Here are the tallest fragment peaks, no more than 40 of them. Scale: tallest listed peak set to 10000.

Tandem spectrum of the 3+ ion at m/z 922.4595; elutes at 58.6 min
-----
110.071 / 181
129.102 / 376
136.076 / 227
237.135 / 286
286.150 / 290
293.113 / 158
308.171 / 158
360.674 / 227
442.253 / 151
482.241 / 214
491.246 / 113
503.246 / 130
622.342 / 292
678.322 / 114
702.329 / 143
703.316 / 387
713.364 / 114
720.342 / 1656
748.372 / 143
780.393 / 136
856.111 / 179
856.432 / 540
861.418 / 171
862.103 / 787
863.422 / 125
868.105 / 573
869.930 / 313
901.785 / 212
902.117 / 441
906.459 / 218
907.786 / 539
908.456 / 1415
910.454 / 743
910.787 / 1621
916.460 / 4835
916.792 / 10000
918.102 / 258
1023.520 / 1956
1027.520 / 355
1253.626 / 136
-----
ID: (ac)-SRRYDSRTTIFSPEGRLYQVEY
P(correct): 90%
Modified residues: acetylation on the N-terminus
Share of listed intensity explained: 69%
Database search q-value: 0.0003
Source protein: Proteasome subunit alpha type-4 (PSMA4, P25789)
Location: 2-23
Taxon: Homo sapiens
Precursor neutral mass: 2764.357 Da
Order not fixed by the main ion series: S1-R2, Y4-D5, S6-R7, T8-F11, P13-E14, G15-Y22
Peak assignments: parent-NH3 3+ 916.792, parent-H2O 3+ 916.460, y(17) 2+ 1023.520, b(5) 720.342, b(5)-NH3 703.316, y(8) 1027.520, b(14) 2+ 869.930, b(2) 286.150, immonium Y 136.076, b(5) 2+ 360.674, b(7) 2+ 482.241, b(14)-NH3 2+ 861.418, y(2)-H2O 293.113, b(3) 442.253, b(12)-NH3 2+ 748.372, b(5)-H2O 702.329, y(10) 1253.626, b(11) 2+ 713.364

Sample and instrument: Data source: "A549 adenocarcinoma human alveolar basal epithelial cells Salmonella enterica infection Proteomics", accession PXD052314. Organisms in this study: Escherichia coli and Homo sapiens. The sample: strain: A549; material: cells. Keep in mind that nobody digested this sample with a protease before measuring it. MS instrument: Orbitrap Exploris 480 | fragmentation: HCD.